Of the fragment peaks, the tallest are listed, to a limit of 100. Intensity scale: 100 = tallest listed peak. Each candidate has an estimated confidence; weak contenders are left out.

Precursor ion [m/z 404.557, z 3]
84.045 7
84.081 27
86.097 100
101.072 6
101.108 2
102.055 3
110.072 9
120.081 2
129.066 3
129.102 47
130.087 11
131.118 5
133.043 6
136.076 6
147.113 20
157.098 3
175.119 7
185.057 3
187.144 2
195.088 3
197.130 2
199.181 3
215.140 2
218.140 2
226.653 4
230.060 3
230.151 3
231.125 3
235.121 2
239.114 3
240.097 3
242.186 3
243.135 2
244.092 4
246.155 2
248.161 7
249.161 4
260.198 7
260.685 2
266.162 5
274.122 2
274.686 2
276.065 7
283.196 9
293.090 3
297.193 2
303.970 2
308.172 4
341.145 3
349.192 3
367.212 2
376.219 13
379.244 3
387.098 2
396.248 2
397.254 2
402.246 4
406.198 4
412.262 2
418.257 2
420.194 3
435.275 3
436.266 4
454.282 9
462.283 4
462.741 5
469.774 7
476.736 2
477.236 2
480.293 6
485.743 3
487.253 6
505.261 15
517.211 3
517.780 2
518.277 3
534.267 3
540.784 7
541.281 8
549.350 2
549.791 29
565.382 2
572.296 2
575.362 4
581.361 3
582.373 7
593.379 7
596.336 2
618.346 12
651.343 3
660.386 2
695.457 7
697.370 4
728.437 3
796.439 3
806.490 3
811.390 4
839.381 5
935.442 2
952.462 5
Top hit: IC[+57.0215]DQLKGHLK, very strong
PTMs: carbamidomethylation on C2
Formula: C52H90N16O15S
Calculated mass: 1210.6492 Da
Bond coverage: 9 of 9
Protein: Glycerol-3-phosphate dehydrogenase [NAD(+)], cytoplasmic (Gpd1, P13707)
Location: 101-110
Species: Mus musculus
Measured neutral mass: 1210.649 Da
Stretches of unproven order: none
Peak identities: [(86.097, "Imm-L/I"), (129.102, "y(1)-H2O"), (549.791, "y(9) 2+"), (84.081, "Imm-K-NH3"), (147.113, "y(1)"), (130.087, "y(1)-NH3"), (454.282, "y(4)"), (110.072, "Imm-H"), (541.281, "y(9)-NH3 2+"), (260.198, "y(2)"), (469.774, "y(8) 2+"), (582.373, "y(5)"), (84.045, "Imm-Q-NH3"), (695.457, "y(6)"), (540.784, "y(9)-H2O 2+"), (133.043, "Imm-C(cam)"), (101.072, "Imm-Q"), (952.462, "b(8)"), (308.172, "int GHL"), (436.266, "y(4)-H2O"), (517.211, "b(4)"), (806.490, "y(7)-NH3"), (242.186, "y(2)-H2O"), (379.244, "y(3)-H2O"), (397.254, "y(3)"), (274.122, "b(2)"), (412.262, "y(7) 2+"), (935.442, "b(8)-NH3"), (477.236, "b(8) 2+ 13C"), (476.736, "b(8) 2+"), (101.108, "Imm-K")]
Likely co-fragmented peptide: KHTLIIEGATK, 3+, precursor 404.24. Ions: y(2) 248.161, b(2) 266.162, b(3) 367.212, y(4) 376.219, b(4) 480.293, y(5) 505.261, b(5) 593.379, y(6) 618.346

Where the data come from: Derived from Mus musculus. The sample was digested using trypsin. Fragmentation: HCD; instrument: Q Exactive HF.